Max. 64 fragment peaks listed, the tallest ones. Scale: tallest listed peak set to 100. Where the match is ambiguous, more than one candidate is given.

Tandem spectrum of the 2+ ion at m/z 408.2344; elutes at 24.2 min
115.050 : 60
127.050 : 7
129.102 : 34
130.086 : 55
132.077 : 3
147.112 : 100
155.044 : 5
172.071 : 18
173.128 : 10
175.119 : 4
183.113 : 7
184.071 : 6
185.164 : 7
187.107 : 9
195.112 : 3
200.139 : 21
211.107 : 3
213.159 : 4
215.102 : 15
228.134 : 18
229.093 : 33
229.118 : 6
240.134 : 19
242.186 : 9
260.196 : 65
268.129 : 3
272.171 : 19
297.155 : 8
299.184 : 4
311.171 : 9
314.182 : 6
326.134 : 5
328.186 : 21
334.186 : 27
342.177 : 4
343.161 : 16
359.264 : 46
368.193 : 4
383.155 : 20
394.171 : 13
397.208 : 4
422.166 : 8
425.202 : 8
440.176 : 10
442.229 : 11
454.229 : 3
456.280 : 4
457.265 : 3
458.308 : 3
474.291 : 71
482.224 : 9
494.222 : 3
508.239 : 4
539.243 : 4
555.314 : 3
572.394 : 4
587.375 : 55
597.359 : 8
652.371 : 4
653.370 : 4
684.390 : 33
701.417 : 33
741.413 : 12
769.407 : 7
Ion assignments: 147.112 y1+ +K, 260.196 y2+ +L, 359.264 y3+ +V, 474.291 y4+ +D, 587.375 y5+ +L, 701.417 y6+ +N, 115.050 b2+ +GG, 229.093 b3+ +N, 342.177 b4+ +L, 129.102 y1-H2O+, 130.086 y1-NH3+, 242.186 y2-H2O+, 456.280 y4-H2O+, 457.265 y4-NH3+, 684.390 y6-NH3+, 741.413 y7-NH3+, 440.176 b5-NH3+, 539.243 b6-NH3+, 314.182 a4+, 172.071 internal GN, 185.164 internal VL-CO, 187.107 internal DV-CO, 200.139 internal NL-CO, 213.159 internal VL, 215.102 internal DV, 228.134 internal NL, 229.118 internal LD, 328.186 internal LDV, 343.161 internal NLD, 442.229 internal NLDV
Possible sequences:
  GGNLDVLK (prob. 0.99)
Chemical formula: C35H62N10O12
Precursor mass error: -0.8 ppm
Explained intensity: 76%
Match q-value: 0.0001
Source protein: Ankyrin repeat domain-containing protein 1 (ANKRD1, Q15327)
Protein positions: 196-203
Protein's organism: Homo sapiens
Observed mass: 814.454 Da
Stretches of unproven order: none

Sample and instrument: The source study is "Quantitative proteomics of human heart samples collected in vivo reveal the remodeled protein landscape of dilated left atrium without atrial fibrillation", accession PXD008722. The sample was prepared from Homo sapiens. Proteins were subjected to digestion with trypsin. Recorded with HCD fragmentation (instrument: Q Exactive).